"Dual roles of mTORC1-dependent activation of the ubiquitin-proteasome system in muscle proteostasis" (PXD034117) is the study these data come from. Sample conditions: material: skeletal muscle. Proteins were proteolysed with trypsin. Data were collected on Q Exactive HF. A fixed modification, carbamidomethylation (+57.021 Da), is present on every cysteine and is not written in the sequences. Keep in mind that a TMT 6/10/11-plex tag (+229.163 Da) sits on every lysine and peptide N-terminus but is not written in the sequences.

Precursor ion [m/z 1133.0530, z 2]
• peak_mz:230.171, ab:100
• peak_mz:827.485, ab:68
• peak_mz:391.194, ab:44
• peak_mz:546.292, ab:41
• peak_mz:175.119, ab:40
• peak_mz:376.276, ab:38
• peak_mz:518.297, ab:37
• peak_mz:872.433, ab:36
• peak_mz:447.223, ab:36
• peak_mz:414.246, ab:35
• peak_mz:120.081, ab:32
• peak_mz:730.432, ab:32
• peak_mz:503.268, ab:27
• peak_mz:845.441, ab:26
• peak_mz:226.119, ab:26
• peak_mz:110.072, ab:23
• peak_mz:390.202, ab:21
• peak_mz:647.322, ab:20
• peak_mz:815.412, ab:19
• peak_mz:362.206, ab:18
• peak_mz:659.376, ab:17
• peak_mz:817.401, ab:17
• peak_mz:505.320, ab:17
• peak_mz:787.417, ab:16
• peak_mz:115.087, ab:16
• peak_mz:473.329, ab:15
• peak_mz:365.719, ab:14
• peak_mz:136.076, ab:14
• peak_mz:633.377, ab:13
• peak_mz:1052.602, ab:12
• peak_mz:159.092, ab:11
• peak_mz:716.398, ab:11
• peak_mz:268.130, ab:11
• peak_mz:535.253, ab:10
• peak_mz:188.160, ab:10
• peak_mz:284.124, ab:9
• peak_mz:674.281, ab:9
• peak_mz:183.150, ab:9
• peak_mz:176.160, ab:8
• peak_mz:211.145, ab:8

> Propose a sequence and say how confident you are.
* CGVIGEIGCSWPLTDSER [confident]

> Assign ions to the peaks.
175.119 y1 +R
391.194 y3 +SE
817.401 y7
390.202 b1 +C
447.223 b2 +G
546.292 b3 +V
659.376 b4 +I
716.398 b5 +G
845.441 b6 +E
362.206 a1
518.297 a3
159.092 imm(W)
230.171 whole tag

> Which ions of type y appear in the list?
y1, y3 and y7.

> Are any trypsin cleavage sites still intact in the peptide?
Count: 0.

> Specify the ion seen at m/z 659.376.
At m/z 659.376: b4, corresponding to the first 4 residues (CGVI), charge 1+.

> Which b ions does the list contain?
b1, b2, b3, b4, b5 and b6.